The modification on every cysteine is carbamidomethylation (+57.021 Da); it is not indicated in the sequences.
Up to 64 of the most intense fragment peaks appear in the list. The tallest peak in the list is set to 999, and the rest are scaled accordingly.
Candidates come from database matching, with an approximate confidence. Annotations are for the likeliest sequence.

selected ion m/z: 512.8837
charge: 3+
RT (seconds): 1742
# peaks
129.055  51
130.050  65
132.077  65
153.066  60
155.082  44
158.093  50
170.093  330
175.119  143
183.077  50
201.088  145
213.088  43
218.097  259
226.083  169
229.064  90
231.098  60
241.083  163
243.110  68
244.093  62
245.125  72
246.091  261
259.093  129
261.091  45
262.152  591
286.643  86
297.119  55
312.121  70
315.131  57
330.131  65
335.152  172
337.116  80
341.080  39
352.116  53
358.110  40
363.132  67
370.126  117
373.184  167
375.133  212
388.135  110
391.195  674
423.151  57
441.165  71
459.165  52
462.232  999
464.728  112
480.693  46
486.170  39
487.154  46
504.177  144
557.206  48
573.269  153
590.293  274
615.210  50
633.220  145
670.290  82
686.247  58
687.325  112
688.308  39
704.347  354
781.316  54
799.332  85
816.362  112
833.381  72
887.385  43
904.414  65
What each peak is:
- 175.119: y1 +R
- 262.152: y2 +S
- 391.195: y3 +E
- 462.232: y4 +A
- 590.293: y5 +Q
- 833.381: y7 +EN
- 904.414: y8 +A
- 246.091: b2 +NM
- 375.133: b3 +E
- 504.177: b4 +E
- 633.220: b5 +E
- 158.093: y1-NH3
- 245.125: y2-NH3
- 373.184: y3-H2O
- 573.269: y5-NH3
- 286.643: y5-H2O(2+)
- 887.385: y8-NH3
- 229.064: b2-NH3
- 358.110: b3-NH3
- 486.170: b4-H2O
- 487.154: b4-NH3
- 615.210: b5-H2O
- 686.247: b6-H2O
- 218.097: a2
- 183.077: internal EA-H2O
- 201.088: internal EA
- 226.083: internal EN-H2O
- 231.098: internal EE-CO
- 241.083: internal EE-H2O
- 243.110: internal NQ
- 244.093: internal EN
- 259.093: internal EE
- 261.091: internal ME
- 297.119: internal AEN-H2O
- 312.121: internal EEA-H2O
- 315.131: internal AEN
- 330.131: internal EEA
- 370.126: internal EEE-H2O
- 388.135: internal EEE
Candidate sequences: {"NMEEEAENQAESR": "99%"}
Modifications: none
Cleavages seen: 10 of 12
Precursor neutral mass: 1535.629 Da

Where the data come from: Organism: Homo sapiens. Precursor fragmentation: HCD.